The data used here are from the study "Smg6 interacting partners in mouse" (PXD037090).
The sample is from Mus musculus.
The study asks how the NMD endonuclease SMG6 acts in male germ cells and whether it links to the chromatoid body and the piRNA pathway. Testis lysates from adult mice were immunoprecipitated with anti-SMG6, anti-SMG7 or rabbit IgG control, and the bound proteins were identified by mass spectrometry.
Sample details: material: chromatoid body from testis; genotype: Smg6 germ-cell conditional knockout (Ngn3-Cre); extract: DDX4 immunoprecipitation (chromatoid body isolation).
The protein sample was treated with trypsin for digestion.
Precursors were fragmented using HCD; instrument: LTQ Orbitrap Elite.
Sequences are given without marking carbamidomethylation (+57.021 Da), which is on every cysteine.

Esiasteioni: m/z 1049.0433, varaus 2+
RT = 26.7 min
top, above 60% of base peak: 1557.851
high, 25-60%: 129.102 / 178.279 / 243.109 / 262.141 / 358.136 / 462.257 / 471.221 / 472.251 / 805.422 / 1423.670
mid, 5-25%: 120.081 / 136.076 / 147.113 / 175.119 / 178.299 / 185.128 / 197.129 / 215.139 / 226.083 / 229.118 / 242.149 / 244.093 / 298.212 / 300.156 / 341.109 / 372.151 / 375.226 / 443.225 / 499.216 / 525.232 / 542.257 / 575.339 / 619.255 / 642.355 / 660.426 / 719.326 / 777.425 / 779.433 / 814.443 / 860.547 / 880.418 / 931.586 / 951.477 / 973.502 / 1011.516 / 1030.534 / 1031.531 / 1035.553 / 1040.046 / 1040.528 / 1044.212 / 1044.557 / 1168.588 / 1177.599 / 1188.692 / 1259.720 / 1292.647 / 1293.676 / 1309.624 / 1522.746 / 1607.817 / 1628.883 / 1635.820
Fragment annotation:
| m/z | ion |
|---|---|
| 147.113 | y1 |
| 262.141 | y2 |
| 375.226 | y3 |
| 462.257 | y4 |
| 575.339 | y5 |
| 1292.647 | y12 |
| 472.251 | b4 |
| 642.355 | b6 |
| 805.422 | b7 |
| 973.502 | b9 |
| 1030.534 | b10 |
| 1177.599 | b11 |
| 1423.670 | b13 |
| 1522.746 | b14 |
| 1635.820 | b15 |
| 129.102 | y1-18 |
| 1607.817 | y15-18 |
| 777.425 | a7 |
| 1040.046 | precursor-18^2 |
| 1040.528 | precursor-17^2 |
| 619.255 | internal PAGFMD |
| 120.081 | Imm-F |
| 136.076 | Imm-Y |
| 1031.531 | b10 iso1 |
Candidate peptides:
#1 VRTDVAYPAGFMDVISIDK (99%)
Mods: none; Formula: C94H149N23O29S; Calculated monoisotopic mass: 2096.0612 Da; Precursor mass error: +5.2 ppm; Share of listed intensity explained: 43%; Bonds covered: 12 of 18; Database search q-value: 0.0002; Taxon: Mus musculus